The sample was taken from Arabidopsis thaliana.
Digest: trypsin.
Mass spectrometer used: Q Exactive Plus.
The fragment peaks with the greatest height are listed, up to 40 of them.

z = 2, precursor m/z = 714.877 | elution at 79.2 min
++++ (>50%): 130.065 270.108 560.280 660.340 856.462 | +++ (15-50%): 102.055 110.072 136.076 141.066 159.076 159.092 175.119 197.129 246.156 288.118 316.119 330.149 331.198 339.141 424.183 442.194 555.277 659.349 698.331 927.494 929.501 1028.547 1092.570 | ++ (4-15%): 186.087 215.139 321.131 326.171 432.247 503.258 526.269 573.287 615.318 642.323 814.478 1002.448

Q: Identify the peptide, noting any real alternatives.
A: GTEITAPVPMTPSK [99%]

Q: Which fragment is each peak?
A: 331.198 [y(3)]; 432.247 [y(4)]; 660.340 [y(6)]; 856.462 [y(8)]; 927.494 [y(9)]; 1028.547 [y(10)]; 159.076 [b(2)]; 288.118 [b(3)]; 573.287 [b(6)]; 642.323 [y(6)-H2O]; 141.066 [b(2)-H2O]; 270.108 [b(3)-H2O]; 555.277 [b(6)-H2O]; 197.129 [int PV]; 215.139 [int IT]; 330.149 [int PMT]; 526.269 [int PVPMT]; 102.055 [E immonium]

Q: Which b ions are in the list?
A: b2, b3 and b6.

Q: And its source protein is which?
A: Pantothenate kinase 2 (PANK2, Q8L5Y9), residues 474 to 487; the same sequence is also encoded elsewhere (other genes: 1).